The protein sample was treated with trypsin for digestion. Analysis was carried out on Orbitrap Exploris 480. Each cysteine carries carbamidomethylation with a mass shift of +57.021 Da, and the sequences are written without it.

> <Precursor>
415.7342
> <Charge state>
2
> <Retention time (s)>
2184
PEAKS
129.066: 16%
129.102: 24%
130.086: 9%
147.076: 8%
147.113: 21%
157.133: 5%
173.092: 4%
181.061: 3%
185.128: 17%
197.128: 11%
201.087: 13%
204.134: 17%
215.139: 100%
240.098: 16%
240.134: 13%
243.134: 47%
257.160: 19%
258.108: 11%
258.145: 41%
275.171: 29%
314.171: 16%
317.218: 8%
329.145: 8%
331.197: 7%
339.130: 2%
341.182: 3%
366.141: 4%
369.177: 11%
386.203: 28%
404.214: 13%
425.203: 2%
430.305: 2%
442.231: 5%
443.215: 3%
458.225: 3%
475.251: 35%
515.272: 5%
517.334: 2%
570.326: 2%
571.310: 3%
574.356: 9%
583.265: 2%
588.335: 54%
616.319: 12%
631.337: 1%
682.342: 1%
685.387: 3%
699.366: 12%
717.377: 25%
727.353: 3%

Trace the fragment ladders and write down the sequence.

The 2+ precursor ion, m/z 415.7342, has neutral mass 829.454 Da.

Start at 19.018 (water plus a proton) and follow the y series from the C-terminus:
y1 147.113: +128.095 = K
y2 275.171: +128.058 = Q
y3 404.214: +129.043 = E
y4 475.251: +71.037 = A
y5 588.335: +113.084 = L/I
y6 717.377: +129.042 = E
Gap from the last y ion to MH+: 113.08 = L/I

Result: LELAEQK, 829.455 Da (calculated). The masses do not tell L from I, so that choice is not read from the ladders.

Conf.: confident
Ions assigned: 129.102 is y1-H2O+, 130.086 is y1-NH3+, 147.113 is y1+, 157.133 is internal LA-CO, 173.092 is internal AE-CO, 185.128 is internal LA, 201.087 is internal AE, 215.139 is a2+, 240.098 is internal EQ-H2O, 243.134 is b2+, 257.160 is y2-H2O+, 258.108 is internal EQ, 258.145 is y2-NH3+, 275.171 is y2+, 314.171 is internal ELA, 329.145 is internal AEQ, 386.203 is y3-H2O+, 404.214 is y3+, 442.231 is internal LAEQ, 443.215 is internal ELAE, 458.225 is y4-NH3+, 475.251 is y4+, 570.326 is y5-H2O+, 571.310 is y5-NH3+, 588.335 is y5+, 699.366 is y6-H2O+, 717.377 is y6+